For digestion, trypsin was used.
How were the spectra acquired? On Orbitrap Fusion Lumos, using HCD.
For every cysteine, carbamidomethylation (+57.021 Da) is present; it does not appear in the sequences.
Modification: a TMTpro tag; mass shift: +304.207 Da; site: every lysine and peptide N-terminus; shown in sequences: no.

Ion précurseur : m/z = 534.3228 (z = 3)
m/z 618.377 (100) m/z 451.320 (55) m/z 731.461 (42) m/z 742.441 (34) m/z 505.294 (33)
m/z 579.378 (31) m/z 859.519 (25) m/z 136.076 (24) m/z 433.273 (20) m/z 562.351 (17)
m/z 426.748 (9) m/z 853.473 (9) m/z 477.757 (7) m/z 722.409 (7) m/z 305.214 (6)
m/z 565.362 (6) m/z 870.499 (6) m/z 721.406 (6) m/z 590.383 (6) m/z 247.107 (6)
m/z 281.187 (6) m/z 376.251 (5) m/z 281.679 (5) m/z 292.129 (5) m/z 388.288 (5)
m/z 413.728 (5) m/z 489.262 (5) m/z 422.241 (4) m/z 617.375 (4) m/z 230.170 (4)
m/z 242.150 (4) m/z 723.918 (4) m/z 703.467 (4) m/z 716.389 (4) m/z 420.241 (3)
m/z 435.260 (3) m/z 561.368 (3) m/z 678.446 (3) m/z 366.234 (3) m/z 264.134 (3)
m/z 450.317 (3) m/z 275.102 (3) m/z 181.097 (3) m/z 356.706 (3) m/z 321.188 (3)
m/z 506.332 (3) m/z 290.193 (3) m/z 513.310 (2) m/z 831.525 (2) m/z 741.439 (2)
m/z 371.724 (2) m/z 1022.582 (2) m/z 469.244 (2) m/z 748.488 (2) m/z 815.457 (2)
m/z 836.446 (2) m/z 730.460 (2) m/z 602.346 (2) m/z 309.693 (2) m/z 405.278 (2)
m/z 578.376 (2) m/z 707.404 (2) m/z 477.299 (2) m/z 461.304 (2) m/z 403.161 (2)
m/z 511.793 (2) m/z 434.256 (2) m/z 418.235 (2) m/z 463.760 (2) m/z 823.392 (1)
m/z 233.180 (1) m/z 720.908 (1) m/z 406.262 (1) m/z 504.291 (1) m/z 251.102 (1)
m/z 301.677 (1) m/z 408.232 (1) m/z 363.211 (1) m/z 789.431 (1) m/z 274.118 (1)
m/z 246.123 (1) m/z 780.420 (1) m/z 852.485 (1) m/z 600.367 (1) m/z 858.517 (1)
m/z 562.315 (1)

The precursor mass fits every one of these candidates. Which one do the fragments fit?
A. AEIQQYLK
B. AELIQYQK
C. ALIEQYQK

Answer: B

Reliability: 99%
Assigned peaks:
* 618.377 = b3+
* 451.320 = y1+
* 731.461 = b4+
* 742.441 = y3+
* 505.294 = b2+
* 579.378 = y2+
* 859.519 = b5+
* 136.076 = immonium Y
* 562.351 = y2-NH3+
* 853.473 = y4-NH3+
* 305.214 = tag ion
* 870.499 = y4+
* 590.383 = a3+
* 376.251 = b1+
* 281.679 = y2-NH3++
* 292.129 = int QY
* 242.150 = int IQ
* 703.467 = a4+
* 561.368 = y2-H2O+
* 264.134 = int QY-CO
* 290.193 = y2++
* 831.525 = a5+
* 371.724 = y3++
* 1022.582 = b6+
* 477.299 = a2+
* 363.211 = y3-NH3++
* 852.485 = y4-H2O+
* 600.367 = b3-H2O+